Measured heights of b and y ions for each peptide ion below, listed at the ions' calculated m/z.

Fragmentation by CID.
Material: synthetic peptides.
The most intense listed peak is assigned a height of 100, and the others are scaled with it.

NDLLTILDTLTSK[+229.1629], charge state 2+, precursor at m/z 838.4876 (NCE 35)
343.1612,18.33 b3;
376.2757,76.66 y1;
456.2453,13.33 b4;
463.3078,75.00 y2;
557.2930,6.67 b5;
560.3448,3.33 y8++;
564.3555,100.00 y3;
610.8686,6.67 y9++;
667.4106,11.66 y10++;
670.3770,20.00 b6;
677.4395,28.34 y4;
723.9527,8.33 y11++;
778.4872,23.33 y5;
781.4661,6.67 y12++;
783.4611,26.66 b7;
893.5141,28.34 y6;
898.4880,11.66 b8;
999.5357,11.66 b9;
1006.5982,38.33 y7;
1112.6198,10.00 b10;
1119.6823,5.00 y8;
1213.6675,21.67 b11;
1220.7300,15.00 y9;
1300.6995,5.00 b12;
1333.8140,3.33 y10

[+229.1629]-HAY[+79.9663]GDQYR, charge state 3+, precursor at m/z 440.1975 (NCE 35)
175.1190,15.00 y1;
184.1182,3.00 b1++;
219.6367,5.00 b2++;
319.6483,2.00 y5++;
338.1823,14.00 y2;
341.1516,68.02 b3++;
367.2291,100.00 b1;
369.6623,15.00 b4++;
427.1758,64.99 b5++;
466.2408,30.00 y3;
476.6817,62.99 y7++;
491.2051,22.00 b6++;
572.7368,7.00 b7++;
581.2678,20.00 y4;
638.2892,58.01 y5;
681.2959,3.00 b3;
738.3174,2.00 b4;
853.3443,3.00 b5;
881.3189,15.00 y6;
981.4029,1.00 b6

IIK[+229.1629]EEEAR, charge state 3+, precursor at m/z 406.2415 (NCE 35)
227.1754,8.00 b2;
246.1561,2.00 y2;
292.7203,9.00 b3++;
357.2416,4.00 b4++;
375.1987,7.00 y3;
421.7629,2.00 b5++;
486.2842,4.00 b6++;
495.7745,100.00 y6++;
504.2412,5.00 y4;
552.3165,5.00 y7++;
633.2839,5.00 y5

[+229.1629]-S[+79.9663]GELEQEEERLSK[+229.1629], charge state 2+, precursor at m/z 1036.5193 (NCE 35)
376.2757,39.99 y1;
397.1686,18.01 b1;
454.1900,1.00 b2;
463.3078,16.00 y2;
560.3140,7.00 y7++;
576.3918,16.00 y3;
583.2326,12.00 b3;
624.3433,5.00 y8++;
688.8646,2.00 y9++;
696.3167,12.00 b4;
732.4929,60.01 y4;
745.4066,48.00 y10++;
748.8270,5.00 b10++;
805.3690,2.00 b11++;
809.9279,6.00 y11++;
825.3593,39.99 b5;
838.4387,100.00 y12++;
848.8851,42.99 b12++;
861.5355,60.01 y5;
953.4178,8.00 b6;
990.5781,81.01 y6;
1082.4604,14.00 b7;
1119.6207,17.00 y7;
1211.5031,24.00 b8;
1247.6793,50.00 y8;
1340.5457,21.00 b9;
1376.7219,20.00 y9;
1489.8059,28.00 y10;
1496.6467,3.00 b10;
1609.7308,5.00 b11;
1618.8485,2.00 y11;
1675.8700,37.01 y12;
1696.7628,7.00 b12

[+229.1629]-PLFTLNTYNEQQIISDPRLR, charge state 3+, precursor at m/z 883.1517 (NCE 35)
271.1821,100.00 y4++;
440.3070,9.52 b2;
541.3569,95.21 y4;
587.3754,9.52 b3;
613.3542,4.76 y10++;
656.3839,9.52 y5;
688.4232,14.28 b4;
734.8970,4.76 y12++;
743.4158,9.52 y6;
801.5072,19.04 b5;
816.4286,4.76 y13++;
856.4999,42.85 y7;
866.9525,9.52 y14++;
915.5501,19.04 b6;
923.9739,4.76 y15++;
969.5840,4.76 y8;
980.5160,9.52 y16++;
1016.5978,14.28 b7;
1104.5740,9.52 y18++;
1161.1161,4.76 y19++;
1179.6611,14.28 b8;
1180.6260,14.28 b18++;
1237.1681,19.04 b19++;
1293.7041,9.52 b9;
1422.7467,14.28 b10;
1550.8052,4.76 b11

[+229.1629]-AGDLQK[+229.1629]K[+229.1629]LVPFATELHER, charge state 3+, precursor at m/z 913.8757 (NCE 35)
358.2288,2.00 b2;
441.2205,2.00 y3;
473.2557,18.99 b3;
536.3318,2.00 b6++;
554.3045,11.00 y4;
586.3398,3.00 b4;
656.3564,3.00 y11++;
683.3471,1.00 y5;
714.3984,28.00 b5;
771.5027,66.02 b8++;
784.3948,3.00 y6;
821.0370,100.00 b9++;
834.9854,5.00 y12++;
855.4319,8.00 y7;
943.0975,8.00 b11++;
978.6161,2.00 b12++;
1002.5003,2.00 y8;
1013.6143,6.00 y13++;
1029.1399,3.00 b13++;
1071.6562,4.00 b6;
1077.6436,3.00 y14++;
1093.6613,13.00 b14++;
1099.5531,83.01 y9;
1134.1857,50.98 y15++;
1150.2032,11.00 b15++;
1191.6991,3.00 y16++;
1198.6215,12.00 y10;
1218.7327,5.00 b16++;
1220.2098,5.00 y17++;
1283.2540,15.00 b17++;
1311.7056,6.00 y11;
1541.9982,1.00 b8;
1641.0667,3.00 b9;
1668.9635,2.00 y12

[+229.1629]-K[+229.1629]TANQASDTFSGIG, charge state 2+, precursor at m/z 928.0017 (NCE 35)
580.3454,6.00 b7++;
587.4281,6.00 b1;
637.8589,54.98 b8++;
688.4758,34.01 b2;
759.5129,3.00 b3;
761.9169,34.01 b10++;
783.3519,2.00 y8;
805.4329,38.99 b11++;
833.9437,100.00 b12++;
873.5558,6.00 b4;
890.4857,89.01 b13++;
1001.6144,8.00 b5;
1072.6515,8.00 b6;
1159.6836,4.00 b7;
1274.7104,7.00 b8;
1375.7582,3.00 b9;
1522.8265,1.00 b10

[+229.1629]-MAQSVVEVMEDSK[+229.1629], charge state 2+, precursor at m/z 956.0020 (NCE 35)
361.2107,18.99 b1;
376.2757,12.00 y1;
432.2478,18.01 b2;
463.3078,100.00 y2;
560.3064,36.01 b3;
578.3347,23.00 y3;
647.3384,36.01 b4;
707.3773,17.00 y4;
740.3818,2.00 y11++;
746.4068,50.00 b5;
838.4178,45.00 y5;
845.4752,45.00 b6;
937.4862,41.99 y6;
974.5178,45.00 b7;
1066.5288,43.99 y7;
1073.5863,42.99 b8;
1165.5972,54.00 y8;
1204.6267,15.00 b9;
1264.6656,14.00 y9;
1333.6693,16.00 b10;
1351.6976,29.00 y10;
1448.6963,71.00 b11;
1479.7562,12.00 y11;
1535.7283,5.00 b12;
1550.7933,18.99 y12

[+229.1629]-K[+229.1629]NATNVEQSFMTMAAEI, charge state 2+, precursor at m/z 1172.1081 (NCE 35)
587.4281,2.00 b1;
635.3069,1.00 y6;
672.3878,8.00 b8++;
701.4710,3.00 b2;
715.9038,14.00 b9++;
766.3474,1.00 y7;
772.5081,2.00 b3;
789.4380,18.01 b10++;
854.9583,39.99 b11++;
873.5558,3.00 b4;
905.4821,64.99 b12++;
971.0024,22.00 b13++;
987.5988,6.00 b5;
1006.5209,100.00 b14++;
1042.0394,45.00 b15++;
1086.6671,11.00 b6;
1106.5608,52.98 b16++;
1128.5063,4.00 y10;
1215.7097,10.00 b7;
1343.7683,9.00 b8;
1430.8004,5.00 b9;
1577.8688,6.00 b10;
1708.9093,4.00 b11;
1809.9569,2.00 b12

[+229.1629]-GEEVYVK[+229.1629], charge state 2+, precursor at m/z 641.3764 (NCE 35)
287.1917,9.00 b1;
376.2757,79.00 y1;
416.2343,35.01 b2;
433.7629,1.00 y5++;
475.3441,37.01 y2;
498.2842,2.00 y6++;
545.2769,100.00 b3;
644.3453,18.01 b4;
737.4759,52.00 y4;
807.4086,52.98 b5;
866.5185,32.01 y5;
906.4770,48.00 b6;
995.5611,8.00 y6

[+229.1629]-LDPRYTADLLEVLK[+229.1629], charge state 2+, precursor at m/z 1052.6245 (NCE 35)
343.2543,3.00 b1;
376.2757,20.00 y1;
458.2812,64.99 b2;
489.3598,18.99 y2;
529.8365,1.00 y7++;
581.3087,1.00 b8++;
588.4282,22.00 y3;
694.3928,1.00 b10++;
711.4351,3.00 b4;
717.4708,13.00 y4;
758.9141,6.00 b11++;
775.4612,1.00 y11++;
808.4483,3.00 b12++;
823.9875,10.00 y12++;
830.5549,10.00 y5;
864.9903,3.00 b13++;
874.4984,3.00 b5;
881.5010,3.00 y13++;
943.6389,100.00 y6;
975.5461,8.00 b6;
1058.6659,5.00 y7;
1129.7030,4.00 y8;
1161.6101,32.01 b8;
1230.7506,4.00 y9;
1274.6942,2.00 b9;
1387.7783,2.00 b10;
1393.8140,10.00 y10;
1516.8209,5.00 b11;
1615.8893,3.00 b12;
1646.9679,45.00 y12;
1728.9734,3.00 b13;
1761.9949,1.00 y13

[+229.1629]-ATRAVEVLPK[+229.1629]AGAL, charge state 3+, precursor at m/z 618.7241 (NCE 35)
279.6817,6.00 b3++;
301.2073,4.00 b1;
315.2003,3.00 b4++;
364.7345,4.00 b5++;
393.2578,13.00 y6++;
402.2550,2.00 b2;
429.2558,52.98 b6++;
449.7998,3.00 y7++;
478.7899,33.01 b7++;
499.3340,8.00 y8++;
535.3320,75.00 b8++;
558.3561,2.00 b3;
583.8584,7.00 b9++;
629.3932,4.00 b4;
688.4555,6.00 y5;
728.4617,3.00 b5;
762.4873,6.00 b10++;
777.4825,5.00 y13++;
785.5082,100.00 y6;
798.0059,4.00 b11++;
826.5166,4.00 b12++;
857.5042,10.00 b6;
862.0352,7.00 b13++;
898.5923,16.00 y7;
956.5726,16.00 b7;
997.6607,12.00 y8;
1069.6567,21.00 b8;
1126.7034,2.00 y9;
1296.8088,2.00 y11